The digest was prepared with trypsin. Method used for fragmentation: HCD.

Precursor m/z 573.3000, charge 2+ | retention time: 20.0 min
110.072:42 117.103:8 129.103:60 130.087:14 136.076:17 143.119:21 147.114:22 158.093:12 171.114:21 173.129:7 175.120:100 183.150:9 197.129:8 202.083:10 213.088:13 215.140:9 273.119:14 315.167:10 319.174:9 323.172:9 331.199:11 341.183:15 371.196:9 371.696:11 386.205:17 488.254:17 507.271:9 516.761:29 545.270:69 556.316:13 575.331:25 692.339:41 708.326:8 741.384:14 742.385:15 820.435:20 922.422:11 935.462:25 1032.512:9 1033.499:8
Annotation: 158.093 is y1-NH3, 175.120 is y1, 183.150 is a2, 213.088 is int(PD), 319.174 is y3, 341.183 is b6-NH3++, 488.254 is int(PDKF), 516.761 is y9++, 545.270 is y5, 692.339 is y6, 820.435 is y7, 935.462 is y8, 1032.512 is y9
Match: LPDKFPEGSR [0.99]
Modifications: none
Chemical formula: C51H80N14O16
Theoretical neutral mass: 1144.5877 Da
Matched intensity: 47%
Measured neutral mass: 1144.585 Da
Order not shown by the fragments: P6-E7, G8-S9